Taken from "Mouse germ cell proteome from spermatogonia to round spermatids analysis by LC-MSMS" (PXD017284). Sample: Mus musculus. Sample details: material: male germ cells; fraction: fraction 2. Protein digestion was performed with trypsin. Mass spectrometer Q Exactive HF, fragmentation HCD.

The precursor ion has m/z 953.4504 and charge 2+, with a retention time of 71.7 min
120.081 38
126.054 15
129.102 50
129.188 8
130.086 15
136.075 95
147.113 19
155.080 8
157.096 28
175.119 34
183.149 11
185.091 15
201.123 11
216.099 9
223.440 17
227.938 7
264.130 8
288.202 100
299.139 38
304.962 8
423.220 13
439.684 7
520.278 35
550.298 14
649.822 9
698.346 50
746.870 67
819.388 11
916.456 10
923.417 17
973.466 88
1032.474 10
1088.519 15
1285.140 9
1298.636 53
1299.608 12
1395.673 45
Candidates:
1) YYSPPPIN(+0.98)GPGPDFDLR | 98%
Mods: deamidation on N8; Chemical formula: C89H124N20O27; Calculated monoisotopic mass: 1904.8945 Da; Precursor error: -4.3 ppm; Cleavages seen: 9 of 16; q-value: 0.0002; Taxon: Mus musculus; Stretches of unproven order: Y1-S3, P6-N8, G11-D13, F14-D15
Annotated peaks: 120.081 imm(F); 136.075 imm(Y); 155.080 int(GP); 157.096 int(SP-CO); 175.119 y1+; 185.091 int(SP); 288.202 y2+; 299.139 a2+; 423.220 int(PPIN(+0.98)); 520.278 int(PPPIN(+0.98)); 550.298 y4+; 649.822 y12++; 698.346 y13++; 746.870 y14++; 819.388 y7+; 916.456 y8+; 973.466 y9+; 1298.636 y12+; 1395.673 y13+